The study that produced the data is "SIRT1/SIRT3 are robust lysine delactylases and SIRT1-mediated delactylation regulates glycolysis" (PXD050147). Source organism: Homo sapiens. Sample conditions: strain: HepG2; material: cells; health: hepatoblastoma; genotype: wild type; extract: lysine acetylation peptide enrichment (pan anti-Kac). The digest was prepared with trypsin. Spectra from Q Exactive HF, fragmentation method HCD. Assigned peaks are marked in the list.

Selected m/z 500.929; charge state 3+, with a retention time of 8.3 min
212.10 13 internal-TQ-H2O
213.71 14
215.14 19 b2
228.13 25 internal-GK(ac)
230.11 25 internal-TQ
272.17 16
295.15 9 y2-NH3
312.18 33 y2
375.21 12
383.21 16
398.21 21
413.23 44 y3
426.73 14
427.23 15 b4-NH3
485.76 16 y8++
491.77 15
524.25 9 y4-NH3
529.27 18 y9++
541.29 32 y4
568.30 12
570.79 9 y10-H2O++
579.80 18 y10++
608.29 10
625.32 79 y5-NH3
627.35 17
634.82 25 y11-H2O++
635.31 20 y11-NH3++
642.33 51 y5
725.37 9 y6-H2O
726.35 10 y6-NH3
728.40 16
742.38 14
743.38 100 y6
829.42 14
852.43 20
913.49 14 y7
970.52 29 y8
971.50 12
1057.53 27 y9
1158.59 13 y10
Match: LTQTSGK(ac)TTQTHR (0.99)
Mods: acetylation on K7 | Molecular formula: C61H105N21O23 | Calculated monoisotopic mass: 1499.7692 Da | Matched intensity: 75% | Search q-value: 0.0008 | Source protein: Proliferation marker protein Ki-67 (MKI67, P46013) | Position in protein: 2018-2030 | Species: Homo sapiens | Observed mass: 1499.765 Da | Residues the ladder does not order: L1-T2, H12-R13